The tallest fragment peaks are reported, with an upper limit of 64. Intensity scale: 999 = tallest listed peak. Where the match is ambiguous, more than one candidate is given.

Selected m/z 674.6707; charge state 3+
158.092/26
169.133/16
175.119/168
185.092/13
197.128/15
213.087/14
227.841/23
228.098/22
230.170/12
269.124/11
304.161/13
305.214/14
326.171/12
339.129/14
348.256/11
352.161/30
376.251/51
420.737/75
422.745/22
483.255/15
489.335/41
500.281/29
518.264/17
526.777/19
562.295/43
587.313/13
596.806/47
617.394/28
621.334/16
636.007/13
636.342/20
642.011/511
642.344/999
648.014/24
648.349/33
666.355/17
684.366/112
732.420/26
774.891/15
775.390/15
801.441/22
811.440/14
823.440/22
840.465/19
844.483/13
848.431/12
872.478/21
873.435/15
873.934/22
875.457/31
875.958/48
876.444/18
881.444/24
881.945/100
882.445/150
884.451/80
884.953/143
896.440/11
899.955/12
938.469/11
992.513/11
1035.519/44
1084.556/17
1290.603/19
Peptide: (tmtpro)-ALQDS(ph)APDRPSPVER
Match confidence: 0.99
Mods: a TMTpro tag on the N-terminus and phosphorylation on S5
Chemical formula: C76[13C]7H138N23[15N]2O31P
Theoretical neutral mass: 2020.9904 Da
Explained intensity: 75%
Backbone bonds with an ion: 12 of 14
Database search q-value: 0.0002
Residues whose order the peaks leave open: P7-D8, P12-V13
Peak labels: y(1)-NH3 158.092; int. PV-CO 169.133; y(1) 175.119; int. PS 185.092; int. PV 197.128; int. PD 213.087; y(2) 304.161; cleaved tag 305.214; int. PVE 326.171; a(1) 348.256; b(1) 376.251; y(7)(2+) 420.737; y(4)-NH3 483.255; b(2) 489.335; y(4) 500.281; y(9)-NH3(2+) 518.264; y(9)(2+) 526.777; y(10)(2+) 562.295; y(5) 587.313; y(11)-H3PO4(2+) 596.806; b(3) 617.394; prec-H3PO4(3+) 642.011; prec-H3PO4(3+) 13C 642.344; y(6)-H2O 666.355; y(6) 684.366; b(4) 732.420; y(14)-H3PO4(2+) 774.891; y(14)-H3PO4(2+) 13C 775.390; b(5)-H3PO4 801.441; y(7)-NH3 823.440; y(7) 840.465; b(6)-H3PO4 872.478; b(14)-H3PO4(2+) 875.457; b(14)-H3PO4(2+) 13C 875.958; y(8)-NH3 938.469; y(9)-NH3 1035.519; b(8)-H3PO4 1084.556

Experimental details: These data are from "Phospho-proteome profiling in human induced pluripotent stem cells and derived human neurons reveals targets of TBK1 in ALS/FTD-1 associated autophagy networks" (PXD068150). The biological material was derived from Homo sapiens. The sample: method: TMTpro 18-plex, Orbitrap HCD MS2. The proteins underwent trypsin digestion. Fragmentation technique: HCD.